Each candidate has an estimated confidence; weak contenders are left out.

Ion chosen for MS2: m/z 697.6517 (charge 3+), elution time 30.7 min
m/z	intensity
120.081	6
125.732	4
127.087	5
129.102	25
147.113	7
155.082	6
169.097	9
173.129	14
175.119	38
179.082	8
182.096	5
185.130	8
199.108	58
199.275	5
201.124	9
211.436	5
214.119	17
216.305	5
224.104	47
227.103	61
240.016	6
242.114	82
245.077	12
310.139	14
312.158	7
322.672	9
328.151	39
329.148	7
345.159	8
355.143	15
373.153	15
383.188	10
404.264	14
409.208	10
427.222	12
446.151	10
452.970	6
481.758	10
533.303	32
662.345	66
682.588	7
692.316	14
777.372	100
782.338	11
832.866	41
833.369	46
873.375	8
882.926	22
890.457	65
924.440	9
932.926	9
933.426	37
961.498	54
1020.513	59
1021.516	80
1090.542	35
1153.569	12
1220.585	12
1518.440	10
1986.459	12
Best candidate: PETVTNDDEEALDEETKR
Probability: 0.99
Molecular formula: C84H135N23O39 | Species: Homo sapiens
Assigned peaks: 173.13 int(TV-CO); 175.12 y1; 185.13 int(AL); 199.11 a2; 201.12 int(TV); 227.10 b2; 245.08 int(DE); 310.14 b3-H2O; 322.67 y5-H2O 2+; 328.15 b3; 404.26 y3; 409.21 b4-H2O; 427.22 b4; 446.15 int(TNDD); 533.30 y4; 662.35 y5; 777.37 y6; 782.34 y13 2+; 832.87 y14 2+; 833.37 y14 2+ 13C; 890.46 y7; 932.93 y16 2+; 961.50 y8; 1090.54 y9

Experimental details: Sample source (organism): Homo sapiens. The protease here was trypsin. MS/MS fragmentation: HCD.